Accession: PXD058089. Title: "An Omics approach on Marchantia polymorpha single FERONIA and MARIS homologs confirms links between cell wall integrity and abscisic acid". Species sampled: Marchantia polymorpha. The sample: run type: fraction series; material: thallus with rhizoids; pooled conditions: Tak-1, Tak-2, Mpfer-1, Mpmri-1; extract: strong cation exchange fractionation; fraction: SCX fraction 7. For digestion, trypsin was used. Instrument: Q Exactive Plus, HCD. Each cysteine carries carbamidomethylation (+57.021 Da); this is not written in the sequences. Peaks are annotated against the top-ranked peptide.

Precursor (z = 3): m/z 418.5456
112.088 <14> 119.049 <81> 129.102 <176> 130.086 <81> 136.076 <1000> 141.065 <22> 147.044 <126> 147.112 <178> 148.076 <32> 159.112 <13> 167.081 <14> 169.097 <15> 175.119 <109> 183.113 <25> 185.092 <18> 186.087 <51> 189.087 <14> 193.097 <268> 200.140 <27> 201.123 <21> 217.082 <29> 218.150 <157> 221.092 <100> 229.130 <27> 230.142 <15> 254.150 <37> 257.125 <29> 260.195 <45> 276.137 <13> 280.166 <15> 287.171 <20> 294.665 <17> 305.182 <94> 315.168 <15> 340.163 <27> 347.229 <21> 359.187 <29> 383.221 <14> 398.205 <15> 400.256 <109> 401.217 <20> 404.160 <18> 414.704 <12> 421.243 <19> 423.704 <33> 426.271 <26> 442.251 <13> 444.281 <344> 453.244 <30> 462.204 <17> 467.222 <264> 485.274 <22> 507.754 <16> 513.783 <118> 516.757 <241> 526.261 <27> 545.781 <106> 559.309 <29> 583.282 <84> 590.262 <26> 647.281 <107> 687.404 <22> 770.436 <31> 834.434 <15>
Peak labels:
129.102,y1-H2O
130.086,y1-NH3
136.076,Imm-Y
147.112,y1
167.081,int. PS-H2O
183.113,int. SL-H2O
185.092,int. PS
186.087,int. GGA
193.097,a2
201.123,int. SL
221.092,b2
257.125,int. GGAA
260.195,y2
276.137,int. M(+15.99)K
347.229,y3
421.243,y8-CH4SO 2+
426.271,y4-H2O
444.281,y4
453.244,y8 2+
462.204,int. AM(+15.99)KD
513.783,y11-CH4SO 2+
545.781,y11 2+
559.309,y5
687.404,y6
770.436,y7-CH4SO
834.434,y7
Possible sequences:
* YGGAAM(+15.99)KDPSLK (99%)
Theoretical neutral mass: 1252.6122 Da | Bonds covered: 10 of 11 | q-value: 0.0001 | Source protein: acetylglutamate kinase (AXG93_2752s1960, A0A176VTP7) | Organism: Marchantia polymorpha | Stretches of unproven order: G3-A4